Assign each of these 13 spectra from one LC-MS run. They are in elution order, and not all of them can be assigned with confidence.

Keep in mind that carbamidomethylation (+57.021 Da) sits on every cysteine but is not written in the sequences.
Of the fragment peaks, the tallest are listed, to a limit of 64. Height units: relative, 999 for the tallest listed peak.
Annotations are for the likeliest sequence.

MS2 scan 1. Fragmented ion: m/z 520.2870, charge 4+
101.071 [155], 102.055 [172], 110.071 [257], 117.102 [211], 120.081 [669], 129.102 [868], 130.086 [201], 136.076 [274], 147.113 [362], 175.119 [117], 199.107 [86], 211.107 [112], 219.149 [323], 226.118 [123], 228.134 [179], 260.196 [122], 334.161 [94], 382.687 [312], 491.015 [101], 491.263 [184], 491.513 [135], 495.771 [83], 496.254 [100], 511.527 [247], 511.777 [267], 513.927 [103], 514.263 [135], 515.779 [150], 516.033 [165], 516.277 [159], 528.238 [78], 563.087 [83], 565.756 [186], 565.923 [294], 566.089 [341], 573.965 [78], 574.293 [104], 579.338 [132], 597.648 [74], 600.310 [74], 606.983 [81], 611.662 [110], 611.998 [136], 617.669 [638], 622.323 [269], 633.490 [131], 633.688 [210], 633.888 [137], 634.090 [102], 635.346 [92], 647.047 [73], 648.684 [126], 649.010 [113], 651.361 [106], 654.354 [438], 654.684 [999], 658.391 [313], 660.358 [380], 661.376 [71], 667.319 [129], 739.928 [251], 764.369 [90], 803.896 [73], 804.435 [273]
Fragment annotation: 101.071 imm Q; 102.055 imm E; 129.102 y1-H2O; 130.086 y1-NH3; 136.076 imm Y; 147.113 y1; 211.107 b2-NH3; 228.134 b2; 260.196 y2; 515.779 precursor-H2O 4+; 516.033 precursor-NH3 4+; 573.965 b16 3+; 579.338 y16 3+; 600.310 b5; 606.983 b17 3+; 617.669 y17 3+; 658.391 y13 2+; 660.358 y18 3+; 739.928 y14 2+; 803.896 b15 2+; 804.435 y15 2+
Peptide: VQDKEYGTGRGTGEKLVIK [99%]

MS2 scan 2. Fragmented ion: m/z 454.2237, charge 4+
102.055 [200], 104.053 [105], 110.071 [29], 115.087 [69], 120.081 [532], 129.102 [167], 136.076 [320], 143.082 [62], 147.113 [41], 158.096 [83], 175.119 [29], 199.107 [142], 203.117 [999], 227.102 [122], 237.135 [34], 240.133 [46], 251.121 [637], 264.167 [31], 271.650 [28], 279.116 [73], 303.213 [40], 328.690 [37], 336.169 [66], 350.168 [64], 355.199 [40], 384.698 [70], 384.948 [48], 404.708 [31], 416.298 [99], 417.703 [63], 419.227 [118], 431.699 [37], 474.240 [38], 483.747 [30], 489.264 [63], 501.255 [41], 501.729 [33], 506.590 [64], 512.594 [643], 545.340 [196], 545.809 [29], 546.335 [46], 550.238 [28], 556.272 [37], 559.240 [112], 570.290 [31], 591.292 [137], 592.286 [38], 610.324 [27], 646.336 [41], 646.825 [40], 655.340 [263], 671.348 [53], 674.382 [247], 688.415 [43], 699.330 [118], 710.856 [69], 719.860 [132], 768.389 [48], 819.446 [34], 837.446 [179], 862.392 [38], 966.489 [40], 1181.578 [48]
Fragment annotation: 102.055 imm E; 104.053 imm M; 120.081 imm F; 129.102 y1-H2O; 136.076 imm Y; 147.113 y1; 199.107 int PE-CO; 227.102 int PE; 251.121 a2; 264.167 y4-H2O 2+; 279.116 b2; 303.213 y2; 328.690 y5-H2O 2+; 355.199 int PEK; 384.698 y13 4+; 384.948 y13 4+ 13C; 416.298 y3; 419.227 y6 2+; 483.747 y7 2+; 512.594 y13 3+; 545.340 y4; 556.272 y14 3+; 570.290 int PEKGSA; 591.292 y10 2+; 646.336 y11-H2O 2+; 646.825 y11-NH3 2+; 655.340 y11 2+; 674.382 y5; 710.856 y12-H2O 2+; 719.860 y12 2+; 768.389 y13 2+; 837.446 y6; 966.489 y7; 1181.578 y10
Peptide: FMPEKGSAEYEELRK [99%]

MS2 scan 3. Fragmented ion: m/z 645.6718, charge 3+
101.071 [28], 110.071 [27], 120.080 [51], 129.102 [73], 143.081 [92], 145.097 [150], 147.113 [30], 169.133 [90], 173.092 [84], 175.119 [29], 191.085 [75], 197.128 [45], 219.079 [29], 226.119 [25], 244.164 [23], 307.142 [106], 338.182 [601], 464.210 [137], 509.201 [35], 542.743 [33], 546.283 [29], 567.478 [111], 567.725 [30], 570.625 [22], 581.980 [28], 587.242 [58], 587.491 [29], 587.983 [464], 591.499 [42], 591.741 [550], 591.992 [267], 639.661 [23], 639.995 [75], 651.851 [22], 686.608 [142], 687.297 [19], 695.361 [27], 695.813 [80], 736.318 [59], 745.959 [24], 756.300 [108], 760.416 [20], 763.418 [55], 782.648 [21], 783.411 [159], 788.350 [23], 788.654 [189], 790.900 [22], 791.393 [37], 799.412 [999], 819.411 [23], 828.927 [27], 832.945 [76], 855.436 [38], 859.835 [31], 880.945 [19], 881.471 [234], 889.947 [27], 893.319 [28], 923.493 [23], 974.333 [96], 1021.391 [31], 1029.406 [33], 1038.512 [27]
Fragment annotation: 101.071 imm Q; 120.080 imm F; 175.119 y1; 338.182 y2; 546.283 b4; 639.661 precursor-H2O 3+; 639.995 precursor-NH3 3+; 651.851 y10 2+; 695.361 y11 2+; 790.900 b13-NH3 2+; 799.412 b13 2+; 819.411 y6-NH3; 828.927 y13-NH3 2+; 880.945 b14 2+
Peptide: FNQRSPQLQNLRDYR [90%]

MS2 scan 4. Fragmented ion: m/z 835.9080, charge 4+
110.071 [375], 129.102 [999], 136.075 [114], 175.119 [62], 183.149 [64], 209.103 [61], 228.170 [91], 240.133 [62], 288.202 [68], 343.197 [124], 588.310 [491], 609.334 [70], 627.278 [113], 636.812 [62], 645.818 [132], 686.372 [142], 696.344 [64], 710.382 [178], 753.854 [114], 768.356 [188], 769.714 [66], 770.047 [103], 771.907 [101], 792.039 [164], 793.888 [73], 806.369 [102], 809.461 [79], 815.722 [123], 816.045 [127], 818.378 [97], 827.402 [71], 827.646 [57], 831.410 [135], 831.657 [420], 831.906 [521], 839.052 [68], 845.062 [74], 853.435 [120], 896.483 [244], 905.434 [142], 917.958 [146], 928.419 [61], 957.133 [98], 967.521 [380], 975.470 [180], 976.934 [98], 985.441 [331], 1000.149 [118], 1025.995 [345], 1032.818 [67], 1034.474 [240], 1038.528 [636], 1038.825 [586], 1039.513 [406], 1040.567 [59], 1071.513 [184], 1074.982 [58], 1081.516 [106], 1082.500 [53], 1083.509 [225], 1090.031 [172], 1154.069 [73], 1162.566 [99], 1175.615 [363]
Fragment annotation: 110.071 imm H; 136.075 imm Y; 175.119 y1; 209.103 int HA; 228.170 b2; 343.197 b3; 588.310 y11 2+; 609.334 y5; 636.812 b11-H2O 2+; 645.818 b11 2+; 686.372 y13 2+; 696.344 b12 2+; 710.382 y6; 753.854 b13 2+; 768.356 b20 3+; 769.714 y21 3+; 770.047 y21 3+ 13C; 771.907 y15 2+; 792.039 b21 3+; 806.369 b7; 815.722 b22 3+; 818.378 b14 2+; 831.410 precursor-H2O 4+; 831.657 precursor-NH3 4+; 831.906 precursor-NH3 4+ 13C; 853.435 y16 2+; 896.483 y8; 905.434 b8; 917.958 y17 2+; 928.419 b16 2+; 957.133 y26 3+; 967.521 y9; 975.470 y18 2+; 976.934 b17-NH3 2+; 985.441 b17 2+; 1000.149 y27 3+; 1025.995 y19 2+; 1034.474 b9; 1071.513 y29 3+; 1074.982 b19-NH3 2+; 1081.516 y20-NH3 2+; 1083.509 b19 2+; 1090.031 y20 2+; 1154.069 y21 2+; 1162.566 b10; 1175.615 y11
Peptide: KVDEYGNVEKQTDEYGNPVHAASVTYVATR [99%]

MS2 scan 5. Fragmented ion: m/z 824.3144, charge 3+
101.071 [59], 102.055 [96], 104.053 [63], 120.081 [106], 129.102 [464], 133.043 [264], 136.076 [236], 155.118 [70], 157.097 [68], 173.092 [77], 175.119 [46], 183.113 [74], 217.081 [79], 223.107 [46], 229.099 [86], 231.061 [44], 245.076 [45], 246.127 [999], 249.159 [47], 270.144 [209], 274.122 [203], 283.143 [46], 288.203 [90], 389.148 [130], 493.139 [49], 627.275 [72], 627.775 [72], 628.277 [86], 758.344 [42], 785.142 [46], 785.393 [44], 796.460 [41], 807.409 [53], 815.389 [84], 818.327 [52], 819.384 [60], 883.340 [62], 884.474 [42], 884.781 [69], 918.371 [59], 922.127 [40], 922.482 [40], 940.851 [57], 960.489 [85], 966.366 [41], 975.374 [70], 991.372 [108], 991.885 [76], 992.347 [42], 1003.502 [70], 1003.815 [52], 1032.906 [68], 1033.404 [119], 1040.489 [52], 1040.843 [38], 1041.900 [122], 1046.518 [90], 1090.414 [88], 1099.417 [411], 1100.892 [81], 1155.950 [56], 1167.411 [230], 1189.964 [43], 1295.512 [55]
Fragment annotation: 102.055 imm E; 120.081 imm F; 133.043 a1; 136.076 imm Y; 217.081 int DT; 231.061 y2-H2O; 245.076 int DE; 246.127 a2; 274.122 b2; 389.148 b3; 493.139 y4; 818.327 precursor-H2O 3+; 883.340 y14 2+; 940.851 y15 2+; 991.372 y16 2+; 1032.906 y17-H2O 2+; 1033.404 y17-NH3 2+; 1041.900 y17 2+; 1090.414 y18-H2O 2+; 1099.417 y18 2+; 1155.950 y19 2+; 1167.411 y10; 1295.512 y11
Peptide: CLDTTDFCYKPCKSSDEDDD [90%]

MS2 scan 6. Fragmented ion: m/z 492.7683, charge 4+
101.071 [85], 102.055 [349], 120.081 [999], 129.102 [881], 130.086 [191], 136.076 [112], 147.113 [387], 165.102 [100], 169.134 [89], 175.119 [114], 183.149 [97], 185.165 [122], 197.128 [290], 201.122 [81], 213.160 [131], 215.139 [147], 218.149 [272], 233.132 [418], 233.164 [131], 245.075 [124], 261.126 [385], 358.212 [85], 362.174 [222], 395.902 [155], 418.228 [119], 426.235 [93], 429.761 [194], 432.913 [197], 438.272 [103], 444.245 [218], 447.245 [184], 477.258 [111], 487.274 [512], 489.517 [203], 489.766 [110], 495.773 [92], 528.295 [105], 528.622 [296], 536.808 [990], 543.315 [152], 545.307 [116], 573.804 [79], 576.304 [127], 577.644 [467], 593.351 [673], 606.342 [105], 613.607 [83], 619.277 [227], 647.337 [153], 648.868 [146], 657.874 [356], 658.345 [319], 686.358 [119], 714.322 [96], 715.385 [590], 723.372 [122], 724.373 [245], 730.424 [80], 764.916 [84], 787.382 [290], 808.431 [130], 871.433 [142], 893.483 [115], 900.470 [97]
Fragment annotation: 102.055 imm E; 120.081 imm F; 129.102 y1-H2O; 130.086 y1-NH3; 147.113 y1; 201.122 y2-NH3; 218.149 y2; 418.228 y4; 447.245 b9 2+; 489.766 y9 2+; 495.773 b10 2+; 545.307 b11 2+; 723.372 b7; 893.483 b9
Peptide: KGGTEHLGLPVFNTVAEAK [90%]

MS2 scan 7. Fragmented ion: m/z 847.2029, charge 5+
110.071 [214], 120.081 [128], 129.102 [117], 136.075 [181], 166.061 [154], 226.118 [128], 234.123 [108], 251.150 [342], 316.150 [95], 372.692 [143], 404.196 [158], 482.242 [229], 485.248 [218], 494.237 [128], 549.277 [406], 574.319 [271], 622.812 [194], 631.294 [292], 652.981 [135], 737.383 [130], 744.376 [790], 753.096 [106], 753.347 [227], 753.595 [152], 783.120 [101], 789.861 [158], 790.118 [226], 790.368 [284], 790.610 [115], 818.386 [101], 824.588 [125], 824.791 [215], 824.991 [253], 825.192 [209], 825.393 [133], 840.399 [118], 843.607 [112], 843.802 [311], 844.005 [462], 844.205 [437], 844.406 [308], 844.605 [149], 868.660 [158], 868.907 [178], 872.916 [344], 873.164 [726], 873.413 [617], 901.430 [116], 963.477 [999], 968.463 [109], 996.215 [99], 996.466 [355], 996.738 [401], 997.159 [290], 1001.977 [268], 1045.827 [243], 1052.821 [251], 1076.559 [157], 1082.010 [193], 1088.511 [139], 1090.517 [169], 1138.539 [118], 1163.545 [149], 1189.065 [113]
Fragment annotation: 110.071 imm H; 120.081 imm F; 129.102 y1-H2O; 136.075 imm Y; 226.118 int PQ; 251.150 b2; 316.150 b5 2+; 372.692 b6 2+; 404.196 int QQF; 482.242 y8 2+; 485.248 b8 2+; 494.237 b4; 549.277 b9 2+; 574.319 y5; 622.812 b10 2+; 631.294 b5; 652.981 b17 3+; 737.383 y6; 744.376 b6; 824.588 y36 5+; 824.791 y36 5+ 13C; 824.991 y36 5+ 13C2; 825.192 y36 5+ 13C3; 843.607 precursor-H2O 5+; 843.802 precursor-NH3 5+; 844.005 precursor-NH3 5+ 13C; 844.205 precursor-NH3 5+ 13C2; 844.406 precursor-NH3 5+ 13C3; 901.430 y16-NH3 2+; 963.477 y8; 1001.977 y18 2+; 1045.827 y28 3+; 1052.821 b28 3+; 1076.559 y9; 1088.511 y29 3+; 1090.517 b29 3+; 1138.539 y20 2+; 1163.545 y31 3+; 1189.065 y21 2+
Peptide: IHDQHLPQQFSTNATHTICPSAGSHDQFLPEYPTQTK [90%]

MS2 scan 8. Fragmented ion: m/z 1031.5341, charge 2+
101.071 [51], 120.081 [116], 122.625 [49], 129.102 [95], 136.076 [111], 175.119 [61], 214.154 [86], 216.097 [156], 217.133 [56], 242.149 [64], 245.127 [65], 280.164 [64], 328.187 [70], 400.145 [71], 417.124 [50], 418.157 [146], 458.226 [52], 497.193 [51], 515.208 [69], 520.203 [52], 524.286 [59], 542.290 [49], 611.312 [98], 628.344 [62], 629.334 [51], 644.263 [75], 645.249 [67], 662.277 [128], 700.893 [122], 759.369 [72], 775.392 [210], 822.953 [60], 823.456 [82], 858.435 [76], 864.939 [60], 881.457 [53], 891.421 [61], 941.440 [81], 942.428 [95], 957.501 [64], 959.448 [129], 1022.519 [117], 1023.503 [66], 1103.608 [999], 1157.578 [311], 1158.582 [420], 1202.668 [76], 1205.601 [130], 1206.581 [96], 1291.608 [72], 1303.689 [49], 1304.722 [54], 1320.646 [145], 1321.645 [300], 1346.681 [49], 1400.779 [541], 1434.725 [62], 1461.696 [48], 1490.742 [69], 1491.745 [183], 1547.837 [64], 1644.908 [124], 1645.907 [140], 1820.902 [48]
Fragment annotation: 120.081 imm F; 129.102 y1-H2O; 136.076 imm Y; 216.097 b2; 217.133 int PF-CO; 245.127 int PF; 400.145 b4-H2O; 418.157 b4; 497.193 b5-H2O; 515.208 b5; 644.263 b6-H2O; 645.249 b6-NH3; 662.277 b6; 700.893 y14 2+; 822.953 y16 2+; 823.456 y16 2+ 13C; 941.440 b9-H2O; 942.428 b9-NH3; 959.448 b9; 1022.519 precursor-H2O 2+; 1103.608 y11; 1202.668 y12; 1400.779 y14; 1547.837 y15; 1644.908 y16; 1645.907 y16 13C
Peptide: NTDSPFPTVPGYDVAGVVVK [90%]
Looks chimeric with: QISELGIYPAVDPLDSTSR/2 at m/z 1031.03, with 175.119 y1; 242.149 b2; 458.226 b4; 775.392 y7; 1157.578 y11; 1320.646 y12; 1490.742 y14

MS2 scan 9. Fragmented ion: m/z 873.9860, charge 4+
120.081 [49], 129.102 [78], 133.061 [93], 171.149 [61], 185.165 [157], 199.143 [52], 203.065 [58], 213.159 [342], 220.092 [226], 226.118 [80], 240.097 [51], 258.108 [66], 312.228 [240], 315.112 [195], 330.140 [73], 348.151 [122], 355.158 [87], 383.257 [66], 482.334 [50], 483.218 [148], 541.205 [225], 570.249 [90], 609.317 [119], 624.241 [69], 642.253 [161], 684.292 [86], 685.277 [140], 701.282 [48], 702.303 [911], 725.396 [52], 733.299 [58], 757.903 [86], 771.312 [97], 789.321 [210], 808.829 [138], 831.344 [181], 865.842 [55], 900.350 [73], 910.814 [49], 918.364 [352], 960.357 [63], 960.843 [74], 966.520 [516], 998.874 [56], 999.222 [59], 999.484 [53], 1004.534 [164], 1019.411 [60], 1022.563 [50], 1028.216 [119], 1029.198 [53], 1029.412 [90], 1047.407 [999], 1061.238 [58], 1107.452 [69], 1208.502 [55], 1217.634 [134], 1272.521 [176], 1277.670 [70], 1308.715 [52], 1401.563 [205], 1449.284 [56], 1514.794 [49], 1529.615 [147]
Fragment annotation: 120.081 imm F; 185.165 a2; 213.159 b2; 312.228 b3; 330.140 int NTN; 482.334 b5; 609.317 y10 2+; 757.903 y13 2+; 966.520 y26 3+; 1004.534 y27 3+; 1028.216 y28 3+; 1061.238 y29 3+; 1217.634 y10; 1449.284 y26 2+; 1514.794 y13
Peptide: VLVVANPANTNALILKEFAPSIPEKNISCLTR [60%]

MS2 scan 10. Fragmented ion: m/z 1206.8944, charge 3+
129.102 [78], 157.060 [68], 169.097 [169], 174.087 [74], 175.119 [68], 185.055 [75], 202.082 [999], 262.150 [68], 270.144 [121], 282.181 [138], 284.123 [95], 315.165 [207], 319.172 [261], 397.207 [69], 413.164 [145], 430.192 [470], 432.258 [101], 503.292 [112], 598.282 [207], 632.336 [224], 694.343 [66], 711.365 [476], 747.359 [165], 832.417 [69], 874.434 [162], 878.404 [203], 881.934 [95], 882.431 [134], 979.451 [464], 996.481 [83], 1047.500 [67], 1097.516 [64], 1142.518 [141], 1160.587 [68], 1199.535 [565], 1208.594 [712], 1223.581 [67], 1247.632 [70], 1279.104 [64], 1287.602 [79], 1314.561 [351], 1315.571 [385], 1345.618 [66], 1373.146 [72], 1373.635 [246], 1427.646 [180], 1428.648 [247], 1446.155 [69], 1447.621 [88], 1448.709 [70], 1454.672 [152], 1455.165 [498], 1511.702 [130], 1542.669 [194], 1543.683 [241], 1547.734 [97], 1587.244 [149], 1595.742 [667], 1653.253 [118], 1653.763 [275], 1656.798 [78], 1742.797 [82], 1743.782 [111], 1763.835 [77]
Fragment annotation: 169.097 int PA; 174.087 a2; 175.119 y1; 185.055 b2-NH3; 202.082 b2; 262.150 y2; 282.181 int PAI; 284.123 int DPA; 315.165 b3; 319.172 y3; 397.207 int LDPA; 413.164 b4-NH3; 430.192 b4; 432.258 y4; 503.292 y5; 598.282 b6; 632.336 y6; 694.343 b7-NH3; 711.365 b7; 747.359 y7; 874.434 b8; 878.404 y8; 979.451 y9; 1142.518 y10; 1199.535 y11; 1314.561 y12; 1315.571 y12 13C; 1427.646 y13; 1428.648 y13 13C; 1446.155 y27-NH3 2+; 1454.672 y27 2+; 1455.165 y27 2+ 13C; 1542.669 y14; 1543.683 y14 13C; 1742.797 y16
Peptide: SNLDPAIYGDQSSKITADSLDLDGYTMDEALGSR [99%]

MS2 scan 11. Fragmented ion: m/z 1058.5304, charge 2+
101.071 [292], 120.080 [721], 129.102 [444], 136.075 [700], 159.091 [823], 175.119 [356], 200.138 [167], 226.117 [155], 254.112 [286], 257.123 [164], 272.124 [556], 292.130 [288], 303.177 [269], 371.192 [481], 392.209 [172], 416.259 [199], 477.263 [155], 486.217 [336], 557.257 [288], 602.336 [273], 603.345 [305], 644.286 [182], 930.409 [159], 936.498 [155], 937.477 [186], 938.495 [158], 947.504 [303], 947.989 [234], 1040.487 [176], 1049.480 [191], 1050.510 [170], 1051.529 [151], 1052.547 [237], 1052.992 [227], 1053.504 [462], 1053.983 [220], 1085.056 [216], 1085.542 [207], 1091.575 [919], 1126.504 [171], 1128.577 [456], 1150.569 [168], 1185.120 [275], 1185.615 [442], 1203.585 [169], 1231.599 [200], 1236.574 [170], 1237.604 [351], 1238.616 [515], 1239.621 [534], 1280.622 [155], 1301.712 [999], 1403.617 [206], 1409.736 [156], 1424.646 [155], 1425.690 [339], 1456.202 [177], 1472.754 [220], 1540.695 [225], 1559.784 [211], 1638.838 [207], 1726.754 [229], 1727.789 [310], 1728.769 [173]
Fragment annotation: 129.102 y1-H2O; 254.112 b3-H2O; 272.124 b3; 371.192 b4; 392.209 y4; 486.217 b5; 557.257 b6; 644.286 b7; 1091.575 y11; 1301.712 y13
Peptide: [+42.0106]-ASAVDASGNPIPTSAVLMASSK [90%]

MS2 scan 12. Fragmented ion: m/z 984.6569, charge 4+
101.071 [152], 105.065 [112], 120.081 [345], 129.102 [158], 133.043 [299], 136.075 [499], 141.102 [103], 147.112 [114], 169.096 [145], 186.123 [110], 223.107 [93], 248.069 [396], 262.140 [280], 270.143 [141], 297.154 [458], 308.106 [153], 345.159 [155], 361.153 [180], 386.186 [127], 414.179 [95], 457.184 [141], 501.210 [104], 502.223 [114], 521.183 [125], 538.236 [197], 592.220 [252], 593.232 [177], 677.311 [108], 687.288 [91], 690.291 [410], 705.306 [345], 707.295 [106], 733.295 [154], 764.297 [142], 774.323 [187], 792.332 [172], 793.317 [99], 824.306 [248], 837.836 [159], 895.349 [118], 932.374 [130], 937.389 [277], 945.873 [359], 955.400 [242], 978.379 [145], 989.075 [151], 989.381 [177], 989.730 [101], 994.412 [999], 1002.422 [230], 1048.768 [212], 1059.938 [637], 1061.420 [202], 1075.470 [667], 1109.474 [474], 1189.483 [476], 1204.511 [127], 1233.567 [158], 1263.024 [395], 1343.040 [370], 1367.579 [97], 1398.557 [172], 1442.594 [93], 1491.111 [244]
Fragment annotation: 101.071 imm Q; 120.081 imm F; 129.102 y1-H2O; 133.043 imm C(cam); 136.075 imm Y; 141.102 int PA-CO; 147.112 y1; 169.096 int PA; 248.069 b2; 262.140 y2; 297.154 int PAQ; 308.106 int CF; 345.159 int ICA; 361.153 b3; 386.186 int PCK; 457.184 int PAQC; 521.183 b4; 538.236 y9 2+; 592.220 b5; 593.232 y5; 677.311 a6; 687.288 b6-H2O; 690.291 y6; 705.306 b6; 764.297 y12 2+; 774.323 b7-H2O; 792.332 b7; 793.317 y19 3+; 837.836 y13 2+; 895.349 y14 2+; 937.389 b8-H2O; 945.873 y15 2+; 955.400 b8; 994.412 y24 3+; 1002.422 y16 2+; 1048.768 y25 3+; 1059.938 y17 2+; 1075.470 y9; 1109.474 y18 2+; 1189.483 y19 2+; 1204.511 y10; 1263.024 y20 2+; 1343.040 y21 2+; 1367.579 y11; 1398.557 y22-NH3 2+; 1442.594 y23 2+; 1491.111 y24 2+
Peptide: SCICALSYPAQCFCVDITDFCYEPCKPSEDDK [99%]

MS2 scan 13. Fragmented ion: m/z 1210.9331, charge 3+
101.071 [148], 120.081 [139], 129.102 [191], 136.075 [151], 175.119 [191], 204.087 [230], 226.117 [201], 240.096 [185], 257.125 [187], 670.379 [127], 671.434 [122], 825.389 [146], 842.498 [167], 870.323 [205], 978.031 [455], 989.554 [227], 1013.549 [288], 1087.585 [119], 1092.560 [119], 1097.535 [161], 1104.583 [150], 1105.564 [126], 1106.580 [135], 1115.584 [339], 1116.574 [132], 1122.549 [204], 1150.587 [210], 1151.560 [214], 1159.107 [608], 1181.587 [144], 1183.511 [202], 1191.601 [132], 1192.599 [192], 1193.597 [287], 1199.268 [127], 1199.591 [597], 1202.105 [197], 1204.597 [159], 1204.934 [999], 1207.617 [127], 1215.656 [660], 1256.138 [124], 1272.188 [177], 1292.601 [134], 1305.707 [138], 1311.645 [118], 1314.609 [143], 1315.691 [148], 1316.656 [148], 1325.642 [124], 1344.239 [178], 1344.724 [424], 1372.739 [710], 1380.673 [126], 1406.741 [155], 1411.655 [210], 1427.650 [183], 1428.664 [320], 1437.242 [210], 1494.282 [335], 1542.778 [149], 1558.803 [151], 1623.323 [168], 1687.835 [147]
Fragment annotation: 101.071 a1; 120.081 imm F; 175.119 y1; 240.096 b2-NH3; 257.125 b2; 670.379 y11 2+; 671.434 y5; 870.323 b7-NH3; 978.031 y16 2+; 1013.549 y17 2+; 1106.580 y19-H2O 2+; 1115.584 y19 2+; 1150.587 y20-NH3 2+; 1159.107 y20 2+; 1204.934 precursor-H2O 3+; 1215.656 y21 2+; 1272.188 y22 2+; 1315.691 y23 2+; 1344.239 y24 2+; 1372.739 y25 2+; 1437.242 y26 2+; 1494.282 y27 2+; 1558.803 y28 2+; 1623.323 y29 2+; 1687.835 y30 2+
Peptide: QQEEENEGGSILSGFAPEFLEHAFVVDRQIVR [99%]

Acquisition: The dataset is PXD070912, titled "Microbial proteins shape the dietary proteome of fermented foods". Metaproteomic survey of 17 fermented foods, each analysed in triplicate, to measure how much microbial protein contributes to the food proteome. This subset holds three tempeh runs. The sample: material: tempeh; extract: SDS lysate, S-Trap tryptic peptides. The protein sample was treated with trypsin for digestion. MS/MS on Orbitrap Exploris 480, fragmentation by HCD.